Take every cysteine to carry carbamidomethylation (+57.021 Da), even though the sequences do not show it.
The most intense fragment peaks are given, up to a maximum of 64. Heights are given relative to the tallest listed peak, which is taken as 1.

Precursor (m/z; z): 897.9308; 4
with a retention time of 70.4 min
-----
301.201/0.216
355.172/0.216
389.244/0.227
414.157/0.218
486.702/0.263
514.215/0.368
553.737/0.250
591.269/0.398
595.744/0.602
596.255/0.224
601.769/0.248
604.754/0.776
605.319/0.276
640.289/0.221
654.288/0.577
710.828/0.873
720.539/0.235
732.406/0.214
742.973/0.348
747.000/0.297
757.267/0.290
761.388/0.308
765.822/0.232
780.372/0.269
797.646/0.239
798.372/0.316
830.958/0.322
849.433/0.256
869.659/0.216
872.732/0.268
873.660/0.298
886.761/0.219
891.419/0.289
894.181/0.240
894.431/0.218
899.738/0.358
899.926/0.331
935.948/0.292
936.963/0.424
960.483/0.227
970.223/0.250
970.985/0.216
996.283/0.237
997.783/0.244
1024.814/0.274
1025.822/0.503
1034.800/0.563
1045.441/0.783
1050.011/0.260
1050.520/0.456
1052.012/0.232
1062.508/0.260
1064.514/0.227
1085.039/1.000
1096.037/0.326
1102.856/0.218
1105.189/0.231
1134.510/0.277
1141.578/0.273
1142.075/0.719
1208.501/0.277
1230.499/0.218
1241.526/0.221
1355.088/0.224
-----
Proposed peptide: no peptide assigned

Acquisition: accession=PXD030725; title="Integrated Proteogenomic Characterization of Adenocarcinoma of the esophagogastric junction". Taxonomy: Homo sapiens. Sample conditions: material: esophagogastric junction tissue. Proteolysis: trypsin. The mass spectrometer was autoflex.